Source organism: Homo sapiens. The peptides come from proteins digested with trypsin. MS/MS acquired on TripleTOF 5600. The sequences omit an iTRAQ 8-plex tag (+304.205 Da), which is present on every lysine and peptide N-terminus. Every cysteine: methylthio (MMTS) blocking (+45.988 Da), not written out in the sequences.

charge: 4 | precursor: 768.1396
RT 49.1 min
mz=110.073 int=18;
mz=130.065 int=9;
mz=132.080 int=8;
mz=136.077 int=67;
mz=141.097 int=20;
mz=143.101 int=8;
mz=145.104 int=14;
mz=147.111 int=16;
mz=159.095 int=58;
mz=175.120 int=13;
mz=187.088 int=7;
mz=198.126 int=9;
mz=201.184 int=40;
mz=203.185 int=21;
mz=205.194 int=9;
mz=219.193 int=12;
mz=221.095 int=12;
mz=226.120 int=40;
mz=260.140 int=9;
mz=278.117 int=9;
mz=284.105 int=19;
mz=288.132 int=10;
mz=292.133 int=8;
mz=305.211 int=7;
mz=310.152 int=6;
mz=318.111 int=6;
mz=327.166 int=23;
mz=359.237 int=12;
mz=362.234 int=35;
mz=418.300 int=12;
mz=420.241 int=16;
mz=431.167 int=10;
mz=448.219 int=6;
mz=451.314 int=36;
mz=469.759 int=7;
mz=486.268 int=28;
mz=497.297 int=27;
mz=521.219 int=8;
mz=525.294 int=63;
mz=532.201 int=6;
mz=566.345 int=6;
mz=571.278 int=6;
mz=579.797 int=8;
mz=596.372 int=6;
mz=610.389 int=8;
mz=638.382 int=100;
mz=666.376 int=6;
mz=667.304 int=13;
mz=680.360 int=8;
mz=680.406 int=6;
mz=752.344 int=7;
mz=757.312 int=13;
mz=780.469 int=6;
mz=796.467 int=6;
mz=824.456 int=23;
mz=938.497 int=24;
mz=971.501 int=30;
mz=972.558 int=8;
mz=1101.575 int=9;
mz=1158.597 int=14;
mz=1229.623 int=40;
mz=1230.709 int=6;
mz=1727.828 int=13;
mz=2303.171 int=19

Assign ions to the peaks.
- 451.314: y1 +K
- 566.345: y2 +D
- 486.268: y6²⁺
- 1727.828: y12
- 362.234: b1 +G
- 525.294: b2 +Y
- 638.382: b3 +I
- 824.456: b4 +W
- 938.497: b5 +N
- 1101.575: b6 +Y
- 1158.597: b7 +G
- 1229.623: b8 +A
- 497.297: a2
- 610.389: a3
- 796.467: a4
- 198.126: PQ-CO internal
- 226.120: PQ internal
- 260.140: TW-CO internal
- 288.132: TW internal
- 327.166: PQT internal
- 532.201: TWED internal
- 757.312: PQTWED internal
- 110.073: immonium H
- 136.077: immonium Y
- 305.211: intact tag

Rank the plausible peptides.
- GYIWNYGAIPQTWEDPGHNDK, probability 0.99

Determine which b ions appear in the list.
b1, b2, b3, b4, b5, b6, b7 and b8.

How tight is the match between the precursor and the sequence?
The error is +1.7 ppm, given a calculated m/z of 768.1383.

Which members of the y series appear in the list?
y1, y2, y6 and y12.